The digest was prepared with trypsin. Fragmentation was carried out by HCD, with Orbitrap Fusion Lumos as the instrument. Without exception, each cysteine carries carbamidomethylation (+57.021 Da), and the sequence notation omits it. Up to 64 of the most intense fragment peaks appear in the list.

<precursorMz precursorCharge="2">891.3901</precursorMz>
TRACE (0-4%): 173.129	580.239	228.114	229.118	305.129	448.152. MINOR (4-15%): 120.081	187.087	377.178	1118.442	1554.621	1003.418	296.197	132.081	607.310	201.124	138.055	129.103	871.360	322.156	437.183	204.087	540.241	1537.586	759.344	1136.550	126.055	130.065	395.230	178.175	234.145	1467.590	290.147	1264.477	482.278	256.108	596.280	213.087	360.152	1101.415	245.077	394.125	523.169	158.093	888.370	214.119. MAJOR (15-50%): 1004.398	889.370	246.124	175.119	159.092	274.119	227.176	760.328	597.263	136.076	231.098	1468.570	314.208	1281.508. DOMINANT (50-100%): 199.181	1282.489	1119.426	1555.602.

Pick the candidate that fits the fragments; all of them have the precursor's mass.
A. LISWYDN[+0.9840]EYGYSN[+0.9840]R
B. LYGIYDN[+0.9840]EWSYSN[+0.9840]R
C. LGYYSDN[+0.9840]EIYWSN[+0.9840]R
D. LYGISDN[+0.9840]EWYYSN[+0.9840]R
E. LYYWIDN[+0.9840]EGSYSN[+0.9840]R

Answer: A (LISWYDN[+0.9840]EYGYSN[+0.9840]R). The b and y ions that match come to 14 for A, 4 for B, 3 for C, 5 for D and 4 for E.

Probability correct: 99%
Peak labels:
ion	m/z
a2	199.181
y10	1282.489
y9	1119.426
y12	1555.602
y8	1004.398
y7	889.370
internal SW-CO	246.124
y1	175.119
immonium W	159.092
internal SW	274.119
b2	227.176
y6	760.328
y5	597.263
immonium Y	136.076
y11	1468.570
b3	314.208
y3	377.178
b3-H2O	296.197
internal IS	201.124
y7-H2O	871.360
internal SWY	437.183
y4	540.241
y12-H2O	1537.586
y2	290.147
y10-H2O	1264.477
b4-H2O	482.278
internal SW-H2O	256.108
y3-NH3	360.152
y9-H2O	1101.415
internal N[+0.9840]E	245.077
internal YDN[+0.9840]	394.125
internal YDN[+0.9840]E	523.169
y1-NH3	158.093
internal IS-CO	173.129
y5-NH3	580.239